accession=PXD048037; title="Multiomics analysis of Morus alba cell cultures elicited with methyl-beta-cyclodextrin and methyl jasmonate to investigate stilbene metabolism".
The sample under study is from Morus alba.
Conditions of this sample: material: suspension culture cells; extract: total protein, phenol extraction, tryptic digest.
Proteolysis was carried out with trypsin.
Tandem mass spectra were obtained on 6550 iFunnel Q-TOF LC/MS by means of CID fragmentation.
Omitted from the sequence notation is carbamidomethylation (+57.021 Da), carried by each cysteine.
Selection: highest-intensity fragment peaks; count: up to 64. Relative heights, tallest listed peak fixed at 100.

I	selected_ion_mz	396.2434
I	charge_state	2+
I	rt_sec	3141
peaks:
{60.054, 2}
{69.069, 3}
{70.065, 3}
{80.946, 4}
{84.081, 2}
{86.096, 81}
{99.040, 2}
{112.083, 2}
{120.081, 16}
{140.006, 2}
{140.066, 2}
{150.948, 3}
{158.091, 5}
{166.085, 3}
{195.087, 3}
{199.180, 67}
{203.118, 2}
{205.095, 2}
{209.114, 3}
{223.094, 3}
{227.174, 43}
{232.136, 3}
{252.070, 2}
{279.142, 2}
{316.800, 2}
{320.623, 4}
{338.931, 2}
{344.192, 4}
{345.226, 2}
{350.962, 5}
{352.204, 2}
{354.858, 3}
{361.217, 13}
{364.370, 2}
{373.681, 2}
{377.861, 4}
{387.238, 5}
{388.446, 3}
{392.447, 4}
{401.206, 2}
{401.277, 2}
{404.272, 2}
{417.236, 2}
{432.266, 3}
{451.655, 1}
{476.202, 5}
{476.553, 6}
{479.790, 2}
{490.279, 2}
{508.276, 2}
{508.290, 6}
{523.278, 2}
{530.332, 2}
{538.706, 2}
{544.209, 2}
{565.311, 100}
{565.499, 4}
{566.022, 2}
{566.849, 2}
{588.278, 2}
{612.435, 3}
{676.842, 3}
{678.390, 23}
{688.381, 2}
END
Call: LLGFVSR (very strong)
PTMs: none
Theoretical neutral mass: 790.4701 Da
Bonds covered: 5 of 6
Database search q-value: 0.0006
Protein: Inosine-5'-monophosphate dehydrogenase (L484_019247, W9RD41)
Measured neutral mass: 790.472 Da
Peaks accounted for: imm(L/I) at 86.096, imm(F) at 120.081, y1-NH3 at 158.091, a2 at 199.180, int. GF at 205.095, b2 at 227.174, y3-NH3 at 344.192, y3 at 361.217, p-H2O^2+ at 387.238, y4-H2O at 490.279, y4 at 508.290, b5 at 530.332, y5 at 565.311, y6 at 678.390